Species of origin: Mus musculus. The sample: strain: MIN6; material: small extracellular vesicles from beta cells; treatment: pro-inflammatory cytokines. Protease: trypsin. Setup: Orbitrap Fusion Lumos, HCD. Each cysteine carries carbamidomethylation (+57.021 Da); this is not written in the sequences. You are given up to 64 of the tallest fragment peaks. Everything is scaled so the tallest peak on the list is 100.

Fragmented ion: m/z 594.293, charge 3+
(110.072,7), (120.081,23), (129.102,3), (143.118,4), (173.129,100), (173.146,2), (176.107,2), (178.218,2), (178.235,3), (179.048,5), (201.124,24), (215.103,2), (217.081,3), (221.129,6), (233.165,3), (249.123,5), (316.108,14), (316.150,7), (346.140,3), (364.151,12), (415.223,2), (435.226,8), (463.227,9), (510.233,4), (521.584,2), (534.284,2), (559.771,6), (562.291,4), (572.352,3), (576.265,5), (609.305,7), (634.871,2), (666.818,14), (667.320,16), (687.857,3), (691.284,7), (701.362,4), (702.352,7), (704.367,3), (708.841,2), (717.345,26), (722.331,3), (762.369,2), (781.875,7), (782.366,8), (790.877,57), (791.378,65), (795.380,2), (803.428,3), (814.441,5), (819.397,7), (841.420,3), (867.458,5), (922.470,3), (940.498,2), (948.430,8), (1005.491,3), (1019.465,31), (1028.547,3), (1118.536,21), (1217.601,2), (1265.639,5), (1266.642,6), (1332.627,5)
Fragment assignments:
- y1 +C, 179.05
- y2 +H, 316.11
- y4 +LF, 576.27
- y5 +D, 691.28
- y7 +EK, 948.43
- y8 +A, 1019.47
- y8 2+, 510.23
- y9 +V, 1118.54
- y9 2+, 559.77
- y10 +V, 1217.60
- y10 2+, 609.31
- y11 +D, 1332.63
- y11 2+, 666.82
- y12 2+ +T, 717.35
- y13 2+ +F, 790.88
- b2 +SL, 201.12
- y13-H2O 2+, 781.88
- y13-NH3 2+, 782.37
- a2, 173.13
- int DV, 215.10
- int TD, 217.08
- int FT-CO, 221.13
- int FT, 249.12
- int TDV, 316.15
- int FTD-H2O, 346.14
- int FTD, 364.15
- int TDVV, 415.22
- Imm-H, 110.07
- Imm-F, 120.08
- y11 2+ 13C, 667.32
- y13 2+ 13C, 791.38
Peptide call: SLFTDVVAEKDLFHC [99%]
Mods: only the fixed ones
Formula: C80H121N19O25S
Intensity explained: 81%
Organism: Bos taurus
Peptide ends: one end was not made by the enzyme
Residues the ladder does not order: S1-L2, E9-K10, L12-F13